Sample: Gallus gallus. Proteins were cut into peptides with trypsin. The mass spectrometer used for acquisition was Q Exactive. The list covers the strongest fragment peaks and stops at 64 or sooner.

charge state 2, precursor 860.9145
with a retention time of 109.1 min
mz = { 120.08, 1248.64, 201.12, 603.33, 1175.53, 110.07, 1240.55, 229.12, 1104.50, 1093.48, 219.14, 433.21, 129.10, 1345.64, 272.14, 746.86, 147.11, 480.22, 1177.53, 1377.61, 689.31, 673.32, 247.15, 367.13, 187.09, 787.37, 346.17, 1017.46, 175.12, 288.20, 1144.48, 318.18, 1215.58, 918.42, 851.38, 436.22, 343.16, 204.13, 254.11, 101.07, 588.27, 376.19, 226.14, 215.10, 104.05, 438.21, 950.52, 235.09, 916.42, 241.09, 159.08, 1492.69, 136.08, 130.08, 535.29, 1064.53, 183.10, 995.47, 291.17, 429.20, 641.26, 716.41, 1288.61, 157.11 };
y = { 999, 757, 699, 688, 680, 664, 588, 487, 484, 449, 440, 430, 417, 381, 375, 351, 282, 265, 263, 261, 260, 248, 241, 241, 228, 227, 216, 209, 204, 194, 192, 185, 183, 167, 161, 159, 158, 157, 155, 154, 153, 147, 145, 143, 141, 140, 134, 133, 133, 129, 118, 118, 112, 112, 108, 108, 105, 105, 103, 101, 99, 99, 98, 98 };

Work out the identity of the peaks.
imm(F) 120.08 | y11 1175.53 | imm(H) 110.07 | b2 229.12 | y10 1104.50 | b4 433.21 | y13 1345.64 | y14^2 746.86 | y1 147.11 | y13^2 673.32 | y7 787.37 | y9 1017.46 | internal-LFG 318.18 | y4 436.22 | y11^2 588.27 | b3 376.19 | imm(M) 104.05 | y8 916.42 | y14 1492.69 | y1-NH3 130.08 | y5 535.29 | y12 1288.61

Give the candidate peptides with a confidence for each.
DLFGLASTEHDVSMAK 0.99